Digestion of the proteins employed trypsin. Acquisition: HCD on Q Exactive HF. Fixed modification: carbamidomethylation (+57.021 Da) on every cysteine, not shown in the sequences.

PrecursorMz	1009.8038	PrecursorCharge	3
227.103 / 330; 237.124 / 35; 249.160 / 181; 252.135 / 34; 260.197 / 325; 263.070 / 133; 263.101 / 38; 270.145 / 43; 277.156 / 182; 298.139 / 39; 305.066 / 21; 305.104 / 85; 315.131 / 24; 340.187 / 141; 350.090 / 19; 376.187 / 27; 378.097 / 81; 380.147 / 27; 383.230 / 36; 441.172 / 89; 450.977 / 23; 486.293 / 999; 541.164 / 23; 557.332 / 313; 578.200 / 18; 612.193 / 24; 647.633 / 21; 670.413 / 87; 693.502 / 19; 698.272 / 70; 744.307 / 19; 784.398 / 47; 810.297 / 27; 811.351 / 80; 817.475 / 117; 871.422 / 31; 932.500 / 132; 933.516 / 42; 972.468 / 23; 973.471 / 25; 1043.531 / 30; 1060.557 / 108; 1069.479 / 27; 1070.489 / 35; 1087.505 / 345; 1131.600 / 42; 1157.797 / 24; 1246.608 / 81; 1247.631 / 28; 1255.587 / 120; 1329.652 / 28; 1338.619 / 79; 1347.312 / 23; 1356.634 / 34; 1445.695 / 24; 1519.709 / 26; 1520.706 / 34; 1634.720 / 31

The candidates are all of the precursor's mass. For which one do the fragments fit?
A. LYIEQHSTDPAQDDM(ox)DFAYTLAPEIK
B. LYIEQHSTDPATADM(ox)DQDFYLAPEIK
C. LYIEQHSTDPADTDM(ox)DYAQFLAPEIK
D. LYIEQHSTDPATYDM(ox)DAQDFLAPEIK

D, that is, LYIEQHSTDPATYDM(ox)DAQDFLAPEIK. b and y ions matched to peaks: 10 for A, 11 for B, 11 for C and 18 for D.

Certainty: 0.99
Peaks accounted for:
- 227.103: internal-PE
- 249.160: a2
- 252.135: internal-PAT-H2O
- 260.197: y2
- 263.070: internal-DM(ox)
- 263.101: internal-DF
- 270.145: internal-PAT
- 277.156: b2
- 298.139: internal-APE
- 315.131: internal-DAQ
- 340.187: internal-PEI
- 376.187: internal-DFL
- 378.097: internal-DM(ox)D
- 441.172: internal-HSTD
- 486.293: y4
- 557.332: y5
- 670.413: y6
- 784.398: b6
- 817.475: y7
- 871.422: b7
- 932.500: y8
- 972.468: b8
- 973.471: b8 13C
- 1043.531: y9-NH3
- 1060.557: y9
- 1069.479: b9-H2O
- 1070.489: b9-NH3
- 1087.505: b9
- 1131.600: y10
- 1246.608: y11
- 1255.587: b11
- 1338.619: b12-H2O
- 1356.634: b12
- 1519.709: b13
- 1520.706: b13 13C
- 1634.720: b14